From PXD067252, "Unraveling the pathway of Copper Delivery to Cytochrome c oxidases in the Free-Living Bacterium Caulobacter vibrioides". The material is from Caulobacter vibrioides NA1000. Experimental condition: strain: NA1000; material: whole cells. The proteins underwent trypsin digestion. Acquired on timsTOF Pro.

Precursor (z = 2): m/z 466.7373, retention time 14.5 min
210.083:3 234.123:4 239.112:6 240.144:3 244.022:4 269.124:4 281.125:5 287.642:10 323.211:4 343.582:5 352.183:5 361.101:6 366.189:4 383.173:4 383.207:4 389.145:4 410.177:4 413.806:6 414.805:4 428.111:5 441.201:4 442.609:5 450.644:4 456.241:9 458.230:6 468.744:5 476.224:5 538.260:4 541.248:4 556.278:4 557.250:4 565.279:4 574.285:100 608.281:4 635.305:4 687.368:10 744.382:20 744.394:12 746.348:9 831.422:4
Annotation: 574.285 is y5, 287.642 is y5++, 687.368 is y6 +L, 744.394 is y7 +G, 831.422 is y8 +S, 456.241 is b5, 556.278 is y5-H2O, 557.250 is y5-NH3, 458.230 is prec-NH3++
Match: TSGLPNSEK
Conf.: 99%
Calculated mass: 931.4611 Da | Precursor error: -1.1 ppm | Intensity explained: 51% | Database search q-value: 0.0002 | Measured neutral mass: 931.460 Da | Stretches of unproven order: N6-K9